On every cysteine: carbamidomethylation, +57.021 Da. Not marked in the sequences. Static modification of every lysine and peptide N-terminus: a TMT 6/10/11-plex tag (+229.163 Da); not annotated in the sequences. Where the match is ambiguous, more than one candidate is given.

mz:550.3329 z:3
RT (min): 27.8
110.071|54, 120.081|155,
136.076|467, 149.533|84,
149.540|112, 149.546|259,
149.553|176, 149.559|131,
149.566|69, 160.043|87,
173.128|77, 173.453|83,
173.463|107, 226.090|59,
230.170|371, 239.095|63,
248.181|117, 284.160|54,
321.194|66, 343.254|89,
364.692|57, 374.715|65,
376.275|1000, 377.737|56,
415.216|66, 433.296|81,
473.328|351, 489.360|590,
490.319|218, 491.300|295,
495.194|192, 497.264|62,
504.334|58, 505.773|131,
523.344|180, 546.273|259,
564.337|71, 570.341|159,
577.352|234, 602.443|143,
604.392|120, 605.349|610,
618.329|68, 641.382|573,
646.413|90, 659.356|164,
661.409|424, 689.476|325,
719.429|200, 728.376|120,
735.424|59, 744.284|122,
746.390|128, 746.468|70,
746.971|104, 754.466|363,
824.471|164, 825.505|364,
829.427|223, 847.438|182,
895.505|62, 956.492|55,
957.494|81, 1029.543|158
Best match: SDNISTISILK
Confidence: 0.99
Modifications: only the fixed ones; Formula: C67[13C]8H131N15[15N]2O23; Monoisotopic mass: 1647.9813 Da; Error: -2.7 ppm; From protein: BBSome complex member BBS7 (BBS7, Q8IWZ6); Neutral mass: 1647.977 Da; Residues whose order the peaks leave open: S1-N3
Fragment annotation: 230.170 cleaved tag | 376.275 y1 | 489.360 y2 | 546.273 b3 | 602.443 y3 | 659.356 b4 | 689.476 y4 | 728.376 b5-H2O | 746.390 b5 | 829.427 b6-H2O | 847.438 b6 | 1029.543 b8-H2O

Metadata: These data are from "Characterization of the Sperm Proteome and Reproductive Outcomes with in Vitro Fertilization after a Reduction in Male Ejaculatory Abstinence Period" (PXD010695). Sample source (organism): Homo sapiens. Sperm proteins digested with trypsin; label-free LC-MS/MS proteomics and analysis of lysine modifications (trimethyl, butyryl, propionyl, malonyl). The sample was digested using trypsin. The peptide ions were fragmented by HCD; the mass spectrometer was Orbitrap Fusion.